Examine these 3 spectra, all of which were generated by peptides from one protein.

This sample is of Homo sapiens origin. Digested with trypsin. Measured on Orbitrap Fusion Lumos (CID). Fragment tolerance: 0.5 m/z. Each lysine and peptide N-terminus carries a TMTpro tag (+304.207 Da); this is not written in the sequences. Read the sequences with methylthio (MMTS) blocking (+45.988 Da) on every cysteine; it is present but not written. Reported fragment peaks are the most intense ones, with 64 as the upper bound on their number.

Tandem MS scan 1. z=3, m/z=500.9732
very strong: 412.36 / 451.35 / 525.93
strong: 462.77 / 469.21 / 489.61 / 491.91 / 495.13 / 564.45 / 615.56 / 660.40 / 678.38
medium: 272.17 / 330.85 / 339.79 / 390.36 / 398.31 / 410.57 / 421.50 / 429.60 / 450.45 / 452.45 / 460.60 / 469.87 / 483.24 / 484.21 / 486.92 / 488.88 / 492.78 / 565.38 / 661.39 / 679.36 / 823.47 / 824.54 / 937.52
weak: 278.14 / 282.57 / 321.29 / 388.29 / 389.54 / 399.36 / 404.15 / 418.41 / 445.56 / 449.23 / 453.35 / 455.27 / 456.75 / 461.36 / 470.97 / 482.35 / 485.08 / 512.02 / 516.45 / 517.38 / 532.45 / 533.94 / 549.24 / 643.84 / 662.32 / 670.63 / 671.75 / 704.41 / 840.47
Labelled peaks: 525.93 is b6^2 | 451.35 is y1 | 412.36 is b4^2 | 469.21 is b5^2 | 495.13 is precursor-H2O^3 | 660.40 is b3 | 678.38 is y3 | 564.45 is y2 | 339.79 is y3^2 | 452.45 is y1+i | 330.85 is b3^2 or y3-H2O^2 | 823.47 is b4 | 937.52 is b5 | 390.36 is a1 | 565.38 is y2+i | 679.36 is y3+i | 532.45 is b2 | 418.41 is b1
Likeliest peptide: INQYNLK
Est. probability: 99%

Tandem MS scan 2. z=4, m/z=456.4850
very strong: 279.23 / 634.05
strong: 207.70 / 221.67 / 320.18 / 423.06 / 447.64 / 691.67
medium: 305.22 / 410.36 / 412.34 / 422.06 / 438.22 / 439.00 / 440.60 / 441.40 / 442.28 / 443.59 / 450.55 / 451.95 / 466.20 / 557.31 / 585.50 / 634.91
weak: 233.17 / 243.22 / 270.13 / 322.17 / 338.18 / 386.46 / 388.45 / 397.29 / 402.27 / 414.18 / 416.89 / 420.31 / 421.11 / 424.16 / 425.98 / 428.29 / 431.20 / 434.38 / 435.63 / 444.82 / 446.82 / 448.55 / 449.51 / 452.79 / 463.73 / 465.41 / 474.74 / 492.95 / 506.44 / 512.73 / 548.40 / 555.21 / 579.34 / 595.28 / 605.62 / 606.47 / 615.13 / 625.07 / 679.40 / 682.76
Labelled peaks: 634.05 is y10^2 | 279.23 is b2^2 | 221.67 is b1^2 | 423.06 is y10^3 | 691.67 is y11^2 | 320.18 is y2-H2O | 442.28 is b1 | 451.95 is precursor-H2O^4 | 557.31 is b2 | 585.50 is y9^2 | 466.20 is y3 | 463.73 is y7^2 | 338.18 is y2
Likeliest peptide: HDPSRPYAEQYR
Est. probability: 98%

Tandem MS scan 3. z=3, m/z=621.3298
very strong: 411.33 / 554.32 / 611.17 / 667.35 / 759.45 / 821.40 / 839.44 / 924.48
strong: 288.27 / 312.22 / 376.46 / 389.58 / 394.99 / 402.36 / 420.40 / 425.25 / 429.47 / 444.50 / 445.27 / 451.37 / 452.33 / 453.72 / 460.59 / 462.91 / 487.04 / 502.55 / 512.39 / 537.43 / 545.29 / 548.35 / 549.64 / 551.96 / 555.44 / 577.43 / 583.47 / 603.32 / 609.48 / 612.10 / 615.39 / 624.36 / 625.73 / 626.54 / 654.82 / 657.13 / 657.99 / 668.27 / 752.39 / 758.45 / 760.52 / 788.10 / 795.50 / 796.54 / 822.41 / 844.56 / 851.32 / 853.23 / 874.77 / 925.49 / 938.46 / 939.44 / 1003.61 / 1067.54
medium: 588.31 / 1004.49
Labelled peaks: 554.32 is y4 | 924.48 is y7 | 821.40 is b5-H2O | 839.44 is b5 | 667.35 is y5 | 795.50 is y6 | 788.10 is b11^2 | 452.33 is b1 | 425.25 is y3 | 654.82 is b9^2 | 925.49 is y7+i | 938.46 is b6 | 624.36 is b3 | 615.39 is precursor-H2O^3 | 752.39 is b4 | 512.39 is y8^2 | 555.44 is y4+i | 420.40 is b5^2 | 844.56 is b12^2 | 288.27 is y2 | 668.27 is y5+i | 462.91 is y7^2 | 796.54 is y6+i | 939.44 is b6+i | 1067.54 is b7
Likeliest peptide: FGDQSVEQIEHLR
Est. probability: 99%

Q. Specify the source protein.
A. TBC1 domain family member 8 (TBC1D8, O95759).

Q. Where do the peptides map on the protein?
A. FGDQSVEQIEHLR (771-783), HDPSRPYAEQYR (844-855), INQYNLK (1117-1123).

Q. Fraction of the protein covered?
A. Residue count: 32 covered of 1140 total (3%).